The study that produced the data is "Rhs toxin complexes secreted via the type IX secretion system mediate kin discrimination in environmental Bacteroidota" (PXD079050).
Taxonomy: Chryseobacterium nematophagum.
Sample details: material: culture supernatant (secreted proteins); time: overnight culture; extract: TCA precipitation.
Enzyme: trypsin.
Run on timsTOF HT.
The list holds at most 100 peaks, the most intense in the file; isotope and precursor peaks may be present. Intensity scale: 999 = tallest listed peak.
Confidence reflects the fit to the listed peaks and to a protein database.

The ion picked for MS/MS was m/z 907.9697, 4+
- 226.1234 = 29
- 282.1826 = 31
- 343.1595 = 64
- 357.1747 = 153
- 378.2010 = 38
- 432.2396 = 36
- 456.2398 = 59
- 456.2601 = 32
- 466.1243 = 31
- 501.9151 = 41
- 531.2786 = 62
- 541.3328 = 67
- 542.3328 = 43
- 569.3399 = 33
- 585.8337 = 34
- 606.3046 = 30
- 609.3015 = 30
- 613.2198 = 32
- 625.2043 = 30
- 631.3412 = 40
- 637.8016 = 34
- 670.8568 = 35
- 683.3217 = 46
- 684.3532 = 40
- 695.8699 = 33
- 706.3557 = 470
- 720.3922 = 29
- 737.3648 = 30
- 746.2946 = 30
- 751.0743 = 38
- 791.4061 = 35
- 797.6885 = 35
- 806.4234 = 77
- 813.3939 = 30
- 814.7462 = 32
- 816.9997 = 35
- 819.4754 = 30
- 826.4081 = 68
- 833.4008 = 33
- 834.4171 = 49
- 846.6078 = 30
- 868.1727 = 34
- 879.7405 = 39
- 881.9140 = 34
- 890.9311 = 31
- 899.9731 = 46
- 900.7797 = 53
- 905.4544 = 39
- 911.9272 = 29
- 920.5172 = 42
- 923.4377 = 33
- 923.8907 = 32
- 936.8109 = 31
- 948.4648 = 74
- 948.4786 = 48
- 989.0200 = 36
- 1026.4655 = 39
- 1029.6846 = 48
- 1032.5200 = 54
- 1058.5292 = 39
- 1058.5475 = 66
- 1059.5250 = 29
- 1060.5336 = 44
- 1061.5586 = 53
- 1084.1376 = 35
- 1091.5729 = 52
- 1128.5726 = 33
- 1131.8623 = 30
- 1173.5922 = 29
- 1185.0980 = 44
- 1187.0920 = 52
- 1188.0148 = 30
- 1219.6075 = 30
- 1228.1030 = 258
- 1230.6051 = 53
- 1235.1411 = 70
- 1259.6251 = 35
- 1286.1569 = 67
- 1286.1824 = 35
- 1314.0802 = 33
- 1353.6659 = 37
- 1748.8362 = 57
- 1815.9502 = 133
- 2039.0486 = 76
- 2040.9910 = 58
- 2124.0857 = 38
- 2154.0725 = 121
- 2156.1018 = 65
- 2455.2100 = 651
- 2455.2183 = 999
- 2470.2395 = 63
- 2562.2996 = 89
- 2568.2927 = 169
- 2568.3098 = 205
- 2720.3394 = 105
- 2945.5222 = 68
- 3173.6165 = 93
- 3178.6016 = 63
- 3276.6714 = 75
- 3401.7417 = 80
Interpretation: INEVLDTYILPGFIDSHVHIESSMLVPSEFAR
Reliability: 90%
Could also be: none found
Modified residues: none | Molecular formula: C165H254N40O50S | Error: +5.9 ppm | Intensity explained: 40% | Bond coverage: 13 of 31
Labelled peaks: {"2455.2100": "y22", "706.3557": "y6", "1228.1030": "y22 2+", "2568.2927": "y23", "357.1747": "b3", "2154.0725": "y19", "3173.6165": "y28", "2562.2996": "b23-H2O", "3401.7417": "y30", "948.4648": "b8", "2945.5222": "y26", "541.3328": "a5", "343.1595": "internal NEV", "456.2398": "b4", "2040.9910": "y18", "1032.5200": "y9-NH3", "1061.5586": "b9", "1091.5729": "y29 3+", "542.3328": "a5 13C", "684.3532": "b6", "1058.5292": "y28 3+", "378.2010": "internal TYI", "569.3399": "b5", "1128.5726": "b30 3+", "609.3015": "y5", "1219.6075": "y22-NH3 2+"}